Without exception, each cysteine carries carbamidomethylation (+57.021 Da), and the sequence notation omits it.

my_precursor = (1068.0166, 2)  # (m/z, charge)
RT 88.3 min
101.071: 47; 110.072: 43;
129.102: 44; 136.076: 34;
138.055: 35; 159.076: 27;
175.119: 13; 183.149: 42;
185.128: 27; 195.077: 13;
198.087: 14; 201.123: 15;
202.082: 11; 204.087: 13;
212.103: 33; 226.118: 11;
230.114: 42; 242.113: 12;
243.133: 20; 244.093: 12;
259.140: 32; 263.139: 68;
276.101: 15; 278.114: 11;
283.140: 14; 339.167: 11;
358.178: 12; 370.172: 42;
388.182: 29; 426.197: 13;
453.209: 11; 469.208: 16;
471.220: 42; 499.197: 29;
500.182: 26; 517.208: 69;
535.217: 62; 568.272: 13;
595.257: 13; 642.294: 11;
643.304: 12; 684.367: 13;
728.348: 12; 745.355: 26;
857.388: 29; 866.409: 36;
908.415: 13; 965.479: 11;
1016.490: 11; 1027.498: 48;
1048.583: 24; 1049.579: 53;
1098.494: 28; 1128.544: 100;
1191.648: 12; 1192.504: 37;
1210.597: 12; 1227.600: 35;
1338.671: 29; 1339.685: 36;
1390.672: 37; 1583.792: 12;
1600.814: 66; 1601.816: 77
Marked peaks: 263.139 is y2 +PF; 642.294 is y5 +HQN; 857.388 is y7 +TN; 1027.498 is y9 +GI; 1128.544 is y10 +T; 1227.600 is y11 +V; 1390.672 is y12 +Y; 1600.814 is y14 +PI; 159.076 is b2 +TG; 388.182 is b4 +TQ; 535.217 is b5 +M[+15.9949]; 745.355 is b7 +PI; 908.415 is b8 +Y; 1583.792 is y14-NH3; 242.113 is b3-H2O; 370.172 is b4-H2O; 471.220 is b5-CH4SO; 517.208 is b5-H2O; 568.272 is b6-CH4SO; 201.123 is VT internal; 212.103 is NP internal; 230.114 is TQ internal; 276.101 is QM[+15.9949] internal; 358.178 is M[+15.9949]PI internal; 101.071 is imm. Q; 110.072 is imm. H; 136.076 is imm. Y; 1601.816 is y14 isotope
Suggested sequence: TGTQM[+15.9949]PIYVTGITNHQNPF (firm)
Modifications: oxidation on M5
Mass error: +1.5 ppm
Bond coverage: 10 of 18
Precursor neutral mass: 2134.019 Da

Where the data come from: The material is from Homo sapiens. Recorded for this sample: strain: SH-SY5Y; material: cells; genotype: tetracycline-inducible TrkA expression, induced; treatment: NGF, unstimulated control (SILAC mix); method: Q Exactive, triple SILAC labelling; extract: whole proteome, fractionated; silac time points: 0, 24, 48 h; fraction: F1. The peptide ions were fragmented by HCD.